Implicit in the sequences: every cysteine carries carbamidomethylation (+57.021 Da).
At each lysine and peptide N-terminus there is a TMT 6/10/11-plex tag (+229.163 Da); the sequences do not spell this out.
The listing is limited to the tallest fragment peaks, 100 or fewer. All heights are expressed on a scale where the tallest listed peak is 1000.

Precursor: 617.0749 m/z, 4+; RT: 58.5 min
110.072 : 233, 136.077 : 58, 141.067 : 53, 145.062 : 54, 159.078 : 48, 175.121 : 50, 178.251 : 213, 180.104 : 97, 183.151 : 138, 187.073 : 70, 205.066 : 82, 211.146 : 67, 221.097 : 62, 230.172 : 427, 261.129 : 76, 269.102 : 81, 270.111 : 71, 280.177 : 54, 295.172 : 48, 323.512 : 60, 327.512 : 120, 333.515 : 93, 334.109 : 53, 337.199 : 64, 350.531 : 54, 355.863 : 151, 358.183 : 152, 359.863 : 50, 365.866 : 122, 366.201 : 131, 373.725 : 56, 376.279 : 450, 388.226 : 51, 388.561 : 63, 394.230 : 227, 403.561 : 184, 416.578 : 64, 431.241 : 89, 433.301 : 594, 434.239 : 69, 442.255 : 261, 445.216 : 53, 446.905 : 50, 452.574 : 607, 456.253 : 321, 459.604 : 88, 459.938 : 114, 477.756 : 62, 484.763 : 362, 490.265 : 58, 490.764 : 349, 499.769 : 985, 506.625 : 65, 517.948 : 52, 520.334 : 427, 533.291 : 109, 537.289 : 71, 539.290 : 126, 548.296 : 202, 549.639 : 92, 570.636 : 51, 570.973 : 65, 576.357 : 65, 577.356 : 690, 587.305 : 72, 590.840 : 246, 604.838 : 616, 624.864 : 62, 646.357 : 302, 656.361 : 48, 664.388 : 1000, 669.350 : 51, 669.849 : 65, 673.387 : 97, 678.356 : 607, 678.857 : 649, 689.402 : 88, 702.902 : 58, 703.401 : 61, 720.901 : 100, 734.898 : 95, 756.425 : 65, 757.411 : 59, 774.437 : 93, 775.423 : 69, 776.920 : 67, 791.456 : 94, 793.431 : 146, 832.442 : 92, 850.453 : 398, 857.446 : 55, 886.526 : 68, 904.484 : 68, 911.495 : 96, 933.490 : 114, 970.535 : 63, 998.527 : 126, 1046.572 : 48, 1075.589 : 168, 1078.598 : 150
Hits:
#1 RSAETHSPIM(ox)IM(ox)GESGSGK	firm, 99%
Formula: C96[13C]8H175N27[15N]2O35S2; Theoretical neutral mass: 2464.2456 Da; Error: +10.1 ppm; Share of listed intensity explained: 70%; Source protein: PAS modulated sigma54 specific transcriptional regulator, Fis family (Dhaf_2971, B8FYS1); Position in protein: 172-190; Order taken from the database: R1-E4
Marked peaks: 376.279 -> y(1) +K, 433.301 -> y(2) +G, 520.334 -> y(3) +S, 577.356 -> y(4) +G, 664.388 -> y(5) +S, 793.431 -> y(6) +E, 850.453 -> y(7) +G, 673.387 -> b(4), 337.199 -> b(4)(2+), 774.437 -> b(5) +T, 911.495 -> b(6) +H, 456.253 -> b(6)(2+), 998.527 -> b(7) +S, 499.769 -> b(7)(2+), 333.515 -> b(7)(3+), 548.296 -> b(8)(2+) +P, 365.866 -> b(8)(3+), 604.838 -> b(9)(2+) +I, 403.561 -> b(9)(3+), 678.356 -> b(10)(2+) +M(ox), 452.574 -> b(10)(3+), 734.898 -> b(11)(2+) +I, 490.265 -> b(11)(3+), 280.177 -> y(4)-18(2+), 775.423 -> y(6)-18, 832.442 -> y(7)-18, 933.490 -> y(8)-64, 1046.572 -> y(9)-64, 656.361 -> b(4)-17, 756.425 -> b(5)-18, 757.411 -> b(5)-17, 490.764 -> b(7)-18(2+), 539.290 -> b(8)-18(2+), 669.350 -> b(10)-18(2+), 669.849 -> b(10)-17(2+), 970.535 -> a(7), 141.067 -> int SA-18, 145.062 -> int SG, 159.078 -> int SA, 183.151 -> int PI-28, 187.073 -> int GE, 205.066 -> int M(ox)G, 211.146 -> int PI, 261.129 -> int IM(ox), 334.109 -> int M(ox)GE, 358.183 -> int PIM(ox), 445.216 -> int SPIM(ox), 110.072 -> immonium H, 230.172 -> intact tag, 366.201 -> b(8)(3+) isotope, 678.857 -> b(10)(2+) isotope

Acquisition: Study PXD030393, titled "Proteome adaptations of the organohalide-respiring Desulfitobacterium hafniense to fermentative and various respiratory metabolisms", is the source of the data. Derived from Desulfitobacterium hafniense DCB-2. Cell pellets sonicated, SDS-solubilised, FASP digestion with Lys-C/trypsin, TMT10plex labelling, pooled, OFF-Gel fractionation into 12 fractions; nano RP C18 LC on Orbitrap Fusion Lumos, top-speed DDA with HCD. The sample: strain: DCB-2; material: cells; extract: OFF-Gel peptide fraction; fraction: 09. Digested with trypsin. Which instrument and fragmentation? Orbitrap Fusion Lumos and HCD.